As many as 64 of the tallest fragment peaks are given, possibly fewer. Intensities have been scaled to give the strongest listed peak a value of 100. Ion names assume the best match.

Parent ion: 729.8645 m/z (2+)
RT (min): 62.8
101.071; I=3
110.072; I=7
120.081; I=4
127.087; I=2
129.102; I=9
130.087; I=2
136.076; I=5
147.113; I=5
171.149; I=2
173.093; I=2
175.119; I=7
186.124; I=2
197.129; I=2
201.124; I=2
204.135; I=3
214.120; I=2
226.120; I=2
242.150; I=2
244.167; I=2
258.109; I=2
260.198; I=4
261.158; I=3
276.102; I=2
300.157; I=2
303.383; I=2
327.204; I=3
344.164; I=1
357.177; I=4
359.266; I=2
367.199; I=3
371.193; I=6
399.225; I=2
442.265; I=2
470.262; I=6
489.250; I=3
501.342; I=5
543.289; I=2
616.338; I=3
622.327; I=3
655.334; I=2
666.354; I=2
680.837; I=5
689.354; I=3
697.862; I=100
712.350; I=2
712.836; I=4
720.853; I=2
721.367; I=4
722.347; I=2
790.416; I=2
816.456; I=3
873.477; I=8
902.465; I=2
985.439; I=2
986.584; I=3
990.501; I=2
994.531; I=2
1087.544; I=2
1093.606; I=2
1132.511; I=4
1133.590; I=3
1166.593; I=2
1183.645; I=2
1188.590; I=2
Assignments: y(1) +R at 175.119 | y(9) at 1132.511 | b(4) at 543.289 | b(8) at 990.501 | parent-CH4SO^2 at 697.862 | parent-H2O^2 at 720.853 | immonium Q at 101.071 | immonium F at 120.081
Putative IDs:
  (cam)-RISEQFTAM(ox)FR, 25%
  VGEAIANENWDLK, 25%
Different peptides fit this precursor.
Observed mass: 1457.714 Da

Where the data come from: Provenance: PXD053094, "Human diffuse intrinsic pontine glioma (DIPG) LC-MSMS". Biological source: Homo sapiens. Recorded for this sample: material: anti-Flag immunoprecipitate from whole-cell lysate; extract: Flag affinity pull-down, SDS-PAGE gel bands. The proteins had been digested by trypsin. The spectra come from Q Exactive HF, and fragmentation was by HCD.